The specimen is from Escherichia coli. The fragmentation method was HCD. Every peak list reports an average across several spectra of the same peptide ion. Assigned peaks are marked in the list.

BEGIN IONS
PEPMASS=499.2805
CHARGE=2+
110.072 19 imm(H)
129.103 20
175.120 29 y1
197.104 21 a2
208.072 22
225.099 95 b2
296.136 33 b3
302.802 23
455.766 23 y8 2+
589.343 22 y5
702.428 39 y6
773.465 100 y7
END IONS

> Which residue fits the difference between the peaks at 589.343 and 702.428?
The two peaks differ by 113.085; this matches leucine or isoleucine (L/I), residue mass 113.084.

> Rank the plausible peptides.
1. SHALNATKR (99%)

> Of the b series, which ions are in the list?
b2 and b3.

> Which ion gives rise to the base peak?
m/z 773.465 is identified as y7, representing the last 7 residues (ALNATKR), charge 1+.

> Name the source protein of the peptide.
Large ribosomal subunit protein bL28 (rpmB, P0A7M2), residues 19 to 27.